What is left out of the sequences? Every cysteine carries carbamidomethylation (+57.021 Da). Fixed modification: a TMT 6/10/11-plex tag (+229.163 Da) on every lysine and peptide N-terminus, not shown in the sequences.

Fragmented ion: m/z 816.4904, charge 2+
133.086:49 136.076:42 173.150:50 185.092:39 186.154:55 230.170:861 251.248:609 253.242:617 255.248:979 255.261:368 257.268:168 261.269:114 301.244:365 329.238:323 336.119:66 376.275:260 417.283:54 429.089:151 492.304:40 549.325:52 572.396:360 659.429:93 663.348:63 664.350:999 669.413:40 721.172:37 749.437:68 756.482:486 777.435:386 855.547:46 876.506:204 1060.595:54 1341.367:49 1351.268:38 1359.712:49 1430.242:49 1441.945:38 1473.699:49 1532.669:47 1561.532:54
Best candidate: VYGDIVPSPVK
Confidence: 99%
PTMs: only the fixed ones; Theoretical neutral mass: 1630.9700 Da; Mass error: -2.3 ppm; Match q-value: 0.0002; Precursor neutral mass: 1630.966 Da; Order not shown by the fragments: P9-V10
Fragment matches:
Imm-Y 136.076
internal PS 185.092
whole tag 230.170
a1 301.244
b1 329.238
internal YGD 336.119
y1 376.275
b2 492.304
b3 549.325
y3 572.396
y4 659.429
b4 664.350
a5 749.437
y5 756.482
b5 777.435
y6 855.547
b6 876.506
b8 1060.595

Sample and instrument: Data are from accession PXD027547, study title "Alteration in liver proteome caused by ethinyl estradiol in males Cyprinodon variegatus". Sample: Cyprinodon variegatus. Experimental condition: run type: fraction series; material: liver; sex: male; TMT mix: 5 ethinyl estradiol 100 ng/L pools and 5 solvent control (DMSO) pools; time: 7 days exposure. The proteins had been digested by trypsin. The instrument used was LTQ Orbitrap Elite.